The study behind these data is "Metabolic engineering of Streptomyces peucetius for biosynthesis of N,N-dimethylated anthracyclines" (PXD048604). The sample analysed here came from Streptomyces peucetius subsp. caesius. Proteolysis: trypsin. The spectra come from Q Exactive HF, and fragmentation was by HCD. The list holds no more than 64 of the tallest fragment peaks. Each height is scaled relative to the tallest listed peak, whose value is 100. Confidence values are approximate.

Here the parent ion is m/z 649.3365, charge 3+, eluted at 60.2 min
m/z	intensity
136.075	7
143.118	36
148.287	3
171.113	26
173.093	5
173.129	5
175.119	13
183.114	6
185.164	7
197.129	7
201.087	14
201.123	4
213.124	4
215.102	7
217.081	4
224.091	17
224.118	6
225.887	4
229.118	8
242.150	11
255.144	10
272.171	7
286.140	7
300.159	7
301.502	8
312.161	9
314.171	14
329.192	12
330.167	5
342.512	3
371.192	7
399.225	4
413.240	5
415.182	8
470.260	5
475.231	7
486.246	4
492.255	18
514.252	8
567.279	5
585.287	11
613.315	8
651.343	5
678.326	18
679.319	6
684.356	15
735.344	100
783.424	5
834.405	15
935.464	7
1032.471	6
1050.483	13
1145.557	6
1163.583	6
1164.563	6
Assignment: AVAEVDVVLDTVGGEYGPR
Probability: 99%
Modified residues: none
Monoisotopic mass: 1944.9793 Da
Precursor error: +4.3 ppm
Backbone bonds with an ion: 16 of 18
Marked peaks:
m/z 735.344: y7
m/z 143.118: a2
m/z 171.113: b2
m/z 492.255: y4
m/z 678.326: y6
m/z 684.356: b7
m/z 834.405: y8
m/z 201.087: internal AE
m/z 314.171: internal VDV
m/z 175.119: y1
m/z 1050.483: y10
m/z 329.192: y3
m/z 585.287: b6
m/z 242.150: b3
m/z 255.144: y2-NH3
m/z 229.118: internal EV
m/z 415.182: internal AEVD
m/z 272.171: y2
m/z 935.464: y9
m/z 136.075: immonium Y
m/z 371.192: b4
m/z 475.231: y4-NH3
m/z 215.102: internal VD
m/z 1145.557: y11-H2O
m/z 183.114: internal TV-H2O
m/z 1032.471: y10-H2O
m/z 173.093: internal AE-CO
m/z 783.424: b8
m/z 330.167: internal LDT
m/z 173.129: internal TV-CO
m/z 470.260: b5
m/z 413.240: internal VDVV
m/z 567.279: b6-H2O
m/z 201.123: internal TV
m/z 217.081: internal DT
m/z 399.225: internal VAEV